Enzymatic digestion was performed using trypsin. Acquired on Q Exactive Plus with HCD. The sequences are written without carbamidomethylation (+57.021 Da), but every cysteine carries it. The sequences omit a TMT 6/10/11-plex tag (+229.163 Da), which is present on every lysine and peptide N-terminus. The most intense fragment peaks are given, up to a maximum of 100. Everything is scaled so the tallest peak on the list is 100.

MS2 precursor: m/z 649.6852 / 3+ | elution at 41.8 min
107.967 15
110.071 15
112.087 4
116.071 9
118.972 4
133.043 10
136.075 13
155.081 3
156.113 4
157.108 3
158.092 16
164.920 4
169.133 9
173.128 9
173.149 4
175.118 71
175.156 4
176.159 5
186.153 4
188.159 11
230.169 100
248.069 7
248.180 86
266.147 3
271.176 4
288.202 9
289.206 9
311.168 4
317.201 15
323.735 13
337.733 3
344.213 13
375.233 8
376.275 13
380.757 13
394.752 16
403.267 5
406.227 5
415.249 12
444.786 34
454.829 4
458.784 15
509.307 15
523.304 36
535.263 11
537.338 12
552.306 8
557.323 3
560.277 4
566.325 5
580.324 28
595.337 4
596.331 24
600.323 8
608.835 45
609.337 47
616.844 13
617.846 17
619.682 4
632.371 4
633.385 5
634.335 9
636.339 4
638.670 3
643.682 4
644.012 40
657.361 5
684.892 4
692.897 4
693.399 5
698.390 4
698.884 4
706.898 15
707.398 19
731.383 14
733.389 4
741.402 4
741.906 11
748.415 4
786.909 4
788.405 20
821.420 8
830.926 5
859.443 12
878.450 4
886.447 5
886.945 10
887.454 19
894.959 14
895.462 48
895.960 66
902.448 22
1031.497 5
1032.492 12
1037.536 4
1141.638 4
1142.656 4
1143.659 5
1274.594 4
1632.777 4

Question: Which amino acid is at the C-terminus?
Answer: Arginine (R)

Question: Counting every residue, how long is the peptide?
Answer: The peptide is 13 residues long.

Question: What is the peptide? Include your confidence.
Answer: SKNQENGPVCSLR, secure

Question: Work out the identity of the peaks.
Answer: 112.087 -> imm(R-NH3), 133.043 -> imm(C(cam)), 157.108 -> y1-H2O, 158.092 -> y1-NH3, 175.118 -> y1, 230.169 -> tag ion, 271.176 -> y2-NH3, 288.202 -> y2, 289.206 -> a1, 317.201 -> b1, 337.733 -> b2^2, 375.233 -> y3, 394.752 -> b3^2, 458.784 -> b4^2, 523.304 -> b5^2, 535.263 -> y4, 580.324 -> b6^2, 600.323 -> b7-NH3^2, 608.835 -> b7^2, 609.337 -> b7^2 M+1, 634.335 -> y5, 643.682 -> precursor-H2O^3, 644.012 -> precursor-NH3^3, 657.361 -> b8^2, 698.390 -> b9-NH3^2, 706.898 -> b9^2, 707.398 -> b9^2 M+1, 731.383 -> y6, 786.909 -> b10^2, 788.405 -> y7, 821.420 -> b11-H2O^2, 878.450 -> b12-NH3^2, 902.448 -> y8, 1031.497 -> y9, 1141.638 -> b6-H2O

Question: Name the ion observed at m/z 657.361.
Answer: m/z 657.361, ion b8^2, the first 8 residues (SKNQENGP), charge 2+.

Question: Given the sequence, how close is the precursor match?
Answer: That is an error of -3.7 ppm, since the calculated m/z is 649.6876.